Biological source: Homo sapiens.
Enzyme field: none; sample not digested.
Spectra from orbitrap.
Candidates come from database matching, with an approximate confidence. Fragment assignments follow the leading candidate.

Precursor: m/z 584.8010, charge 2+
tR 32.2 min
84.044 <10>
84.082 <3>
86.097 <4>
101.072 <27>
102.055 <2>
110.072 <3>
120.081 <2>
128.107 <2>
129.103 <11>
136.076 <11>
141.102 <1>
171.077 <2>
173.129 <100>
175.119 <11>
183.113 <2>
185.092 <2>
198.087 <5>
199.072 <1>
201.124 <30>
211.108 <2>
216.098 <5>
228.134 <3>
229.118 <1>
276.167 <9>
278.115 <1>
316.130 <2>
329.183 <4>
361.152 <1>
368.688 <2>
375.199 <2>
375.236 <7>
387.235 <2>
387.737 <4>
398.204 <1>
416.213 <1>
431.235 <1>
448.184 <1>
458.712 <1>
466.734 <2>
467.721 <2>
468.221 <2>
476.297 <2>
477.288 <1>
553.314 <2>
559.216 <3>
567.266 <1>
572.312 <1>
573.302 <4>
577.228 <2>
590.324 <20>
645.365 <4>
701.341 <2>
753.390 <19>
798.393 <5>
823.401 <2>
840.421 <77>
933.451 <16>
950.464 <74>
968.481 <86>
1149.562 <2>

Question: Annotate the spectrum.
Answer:
y_1+ +R 175.12
y_2+ +T 276.17
y_3+ +V 375.24
y_5+ +NT 590.32
y_6+ +Y 753.39
y_7+ +S 840.42
y_8+ +Q 968.48
b_2+ +TV 201.12
b_3+ +Q 329.18
b_4+ +S 416.21
y_5-H2O+ 572.31
y_5-NH3+ 573.30
y_6-NH3++ 368.69
y_7-NH3+ 823.40
y_8-H2O+ 950.46
b_2-H2O+ 183.11
b_4-H2O+ 398.20
a_2+ 173.13
int. QS-H2O 198.09
int. QS 216.10
int. VQ 228.13
int. YN 278.12
immonium Q-NH3 84.04
immonium Q 101.07
immonium Y 136.08

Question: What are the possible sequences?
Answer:
- TVQSYNTVTR (prob. 99%)

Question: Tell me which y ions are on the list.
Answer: y1, y2, y3, y5, y6, y7 and y8.